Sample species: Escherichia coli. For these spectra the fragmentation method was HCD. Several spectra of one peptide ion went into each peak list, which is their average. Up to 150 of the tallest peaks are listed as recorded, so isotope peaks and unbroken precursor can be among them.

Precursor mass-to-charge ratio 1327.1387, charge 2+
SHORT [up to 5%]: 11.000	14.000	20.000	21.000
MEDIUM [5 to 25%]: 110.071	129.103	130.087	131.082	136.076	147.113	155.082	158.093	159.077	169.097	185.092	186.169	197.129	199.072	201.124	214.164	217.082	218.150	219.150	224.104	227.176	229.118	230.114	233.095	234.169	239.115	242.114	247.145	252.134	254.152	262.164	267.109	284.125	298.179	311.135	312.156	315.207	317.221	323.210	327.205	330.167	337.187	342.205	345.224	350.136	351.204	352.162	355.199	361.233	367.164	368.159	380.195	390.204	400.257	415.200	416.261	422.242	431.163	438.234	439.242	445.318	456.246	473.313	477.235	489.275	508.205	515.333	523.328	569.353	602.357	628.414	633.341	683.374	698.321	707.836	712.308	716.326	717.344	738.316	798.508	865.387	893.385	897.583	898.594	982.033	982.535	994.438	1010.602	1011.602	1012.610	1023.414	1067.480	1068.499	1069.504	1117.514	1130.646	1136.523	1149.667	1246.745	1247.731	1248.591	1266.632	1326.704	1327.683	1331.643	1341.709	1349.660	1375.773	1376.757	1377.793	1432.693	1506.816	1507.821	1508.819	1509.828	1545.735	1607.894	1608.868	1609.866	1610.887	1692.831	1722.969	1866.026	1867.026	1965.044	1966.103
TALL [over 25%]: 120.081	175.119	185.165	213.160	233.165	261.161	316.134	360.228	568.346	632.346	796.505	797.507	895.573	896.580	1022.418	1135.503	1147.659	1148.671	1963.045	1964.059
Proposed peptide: SAAYDFTHELLTTLEVDDPAM(+15.99)VAK
Est. probability: 0.90
Bonds covered: 13 of 23
Source protein: HTH-type transcriptional regulator YjdC (yjdC, P0ACU7)
Position in protein: 123-146
Stretches of unproven order: S1-A2, Y4-D5, F6-H8, T13-E15, V16-D18, P19-M21
Peak identities:
ion	m/z
imm H	110.071
imm F	120.081
y1-18	129.103
y1-17	130.087
a2	131.082
imm Y	136.076
y1	147.113
b2	159.077
y2-17	201.124
y2	218.150
y2 M+1	219.150
b3	230.114
int(DPA)	284.125
int(PAM(+15.99))	316.134
y3	317.221
int(LEV)	342.205
int(AYD)	350.136
int(THE)	368.159
int(HEL)	380.195
y4-64	400.257
int(PAM(+15.99)V)	415.200
int(DPAM(+15.99))	431.163
b5	508.205
y6-64	568.346
y6-64 M+1	569.353
y6	632.346
y6 M+1	633.341
y7-64	683.374
b7-18	738.316
a8	865.387
b8	893.385
a9	994.438
b9	1022.418
b9 M+1	1023.414
b10-18	1117.514
b10	1135.503
b10 M+1	1136.523
b11	1248.591
b12-18	1331.643
y13-64	1341.709
b12	1349.660
b13-18	1432.693
b15	1692.831